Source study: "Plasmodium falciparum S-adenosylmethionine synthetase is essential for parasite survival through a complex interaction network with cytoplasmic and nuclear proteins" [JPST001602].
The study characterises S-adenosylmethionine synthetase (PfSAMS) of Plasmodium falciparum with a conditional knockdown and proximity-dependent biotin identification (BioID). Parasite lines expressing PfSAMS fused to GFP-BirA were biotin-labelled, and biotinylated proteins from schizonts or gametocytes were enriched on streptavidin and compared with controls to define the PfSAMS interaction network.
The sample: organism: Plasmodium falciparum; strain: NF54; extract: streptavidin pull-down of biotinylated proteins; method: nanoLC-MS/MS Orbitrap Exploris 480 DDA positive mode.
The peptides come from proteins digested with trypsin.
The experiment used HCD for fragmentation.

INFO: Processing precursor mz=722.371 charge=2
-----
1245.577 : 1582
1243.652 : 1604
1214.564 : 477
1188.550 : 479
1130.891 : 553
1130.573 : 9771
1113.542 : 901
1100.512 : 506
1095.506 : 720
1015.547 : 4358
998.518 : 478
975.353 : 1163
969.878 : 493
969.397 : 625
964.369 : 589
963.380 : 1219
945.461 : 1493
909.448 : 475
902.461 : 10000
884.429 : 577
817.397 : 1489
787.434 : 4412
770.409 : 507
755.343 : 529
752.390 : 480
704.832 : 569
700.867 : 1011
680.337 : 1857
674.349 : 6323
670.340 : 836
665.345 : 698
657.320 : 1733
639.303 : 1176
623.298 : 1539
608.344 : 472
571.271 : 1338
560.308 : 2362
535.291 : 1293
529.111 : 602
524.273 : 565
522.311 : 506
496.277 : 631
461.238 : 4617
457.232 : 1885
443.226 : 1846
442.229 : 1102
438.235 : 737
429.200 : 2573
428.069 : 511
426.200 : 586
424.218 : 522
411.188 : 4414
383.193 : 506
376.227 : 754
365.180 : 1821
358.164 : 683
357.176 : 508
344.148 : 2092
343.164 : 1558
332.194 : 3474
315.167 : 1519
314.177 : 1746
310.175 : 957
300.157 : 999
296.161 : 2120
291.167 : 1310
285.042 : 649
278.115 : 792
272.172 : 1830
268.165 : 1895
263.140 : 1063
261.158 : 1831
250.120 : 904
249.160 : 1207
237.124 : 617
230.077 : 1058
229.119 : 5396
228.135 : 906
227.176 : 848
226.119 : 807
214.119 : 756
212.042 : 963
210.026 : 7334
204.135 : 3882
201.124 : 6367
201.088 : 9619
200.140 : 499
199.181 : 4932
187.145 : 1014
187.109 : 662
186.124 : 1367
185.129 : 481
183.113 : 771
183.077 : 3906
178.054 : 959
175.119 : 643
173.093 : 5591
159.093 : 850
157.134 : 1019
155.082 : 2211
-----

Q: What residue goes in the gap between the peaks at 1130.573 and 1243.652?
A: Spacing 113.079 -> leucine or isoleucine (L/I), residue mass 113.084.

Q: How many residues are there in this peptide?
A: Number of residues: 13.

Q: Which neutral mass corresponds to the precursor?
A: The neutral mass is 1442.727 Da, from (m/z − 1.00728) × 2.

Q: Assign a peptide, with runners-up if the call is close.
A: EAIDLDINVEQGK (very strong, 99%)

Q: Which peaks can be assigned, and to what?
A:
* 204.14 = y(2) +GK
* 332.19 = y(3) +Q
* 461.24 = y(4) +E
* 560.31 = y(5) +V
* 674.35 = y(6) +N
* 787.43 = y(7) +I
* 902.46 = y(8) +D
* 1015.55 = y(9) +L
* 1130.57 = y(10) +D
* 1243.65 = y(11) +I
* 201.09 = b(2) +EA
* 429.20 = b(4) +ID
* 186.12 = y(2)-H2O
* 187.11 = y(2)-NH3
* 315.17 = y(3)-NH3
* 443.23 = y(4)-H2O
* 770.41 = y(7)-NH3
* 998.52 = y(9)-NH3
* 1113.54 = y(10)-NH3
* 183.08 = b(2)-H2O
* 296.16 = b(3)-H2O
* 411.19 = b(4)-H2O
* 524.27 = b(5)-H2O
* 639.30 = b(6)-H2O
* 752.39 = b(7)-H2O
* 173.09 = a(2)
* 157.13 = int AI-CO
* 185.13 = int AI
* 200.14 = int IN-CO
* 201.12 = int ID-CO
* 214.12 = int NV
* 228.14 = int IN
* 229.12 = int ID
* 300.16 = int AID
* 343.16 = int DIN
* 344.15 = int DLD
* 357.18 = int VEQ
* 442.23 = int DINV
* 457.23 = int IDLD